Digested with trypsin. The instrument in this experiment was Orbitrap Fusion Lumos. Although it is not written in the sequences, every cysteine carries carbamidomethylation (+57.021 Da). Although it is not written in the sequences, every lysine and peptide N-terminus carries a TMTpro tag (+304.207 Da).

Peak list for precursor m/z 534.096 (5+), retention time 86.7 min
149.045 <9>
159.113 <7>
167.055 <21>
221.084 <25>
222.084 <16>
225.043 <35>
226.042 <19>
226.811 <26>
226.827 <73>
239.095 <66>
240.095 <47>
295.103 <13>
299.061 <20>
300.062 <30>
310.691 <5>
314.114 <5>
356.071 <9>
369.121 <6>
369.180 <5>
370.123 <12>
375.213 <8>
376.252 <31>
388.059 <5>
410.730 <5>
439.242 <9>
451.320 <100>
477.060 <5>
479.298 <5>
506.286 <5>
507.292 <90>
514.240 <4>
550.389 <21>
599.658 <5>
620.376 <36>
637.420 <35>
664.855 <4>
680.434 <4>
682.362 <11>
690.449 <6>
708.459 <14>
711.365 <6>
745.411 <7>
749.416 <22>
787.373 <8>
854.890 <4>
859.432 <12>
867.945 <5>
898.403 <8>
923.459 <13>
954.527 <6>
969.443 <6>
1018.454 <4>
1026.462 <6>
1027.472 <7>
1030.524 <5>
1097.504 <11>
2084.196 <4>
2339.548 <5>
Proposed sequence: AMIEAGAAAVHFEDQLASVK, almost certain, 99%
Modifications: only the fixed ones | Molecular formula: C106[13C]14H194N26[15N]4O35S | Calculated mass: 2665.4395 Da | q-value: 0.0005 | Precursor neutral mass: 2665.444 Da
Identified fragments: 376.252 = b_1, 451.320 = y_1, 479.298 = a_2, 507.292 = b_2, 550.389 = y_2, 620.376 = b_3, 637.420 = y_3, 690.449 = y_4-H2O, 708.459 = y_4, 749.416 = b_4, 859.432 = b_14++, 923.459 = b_15++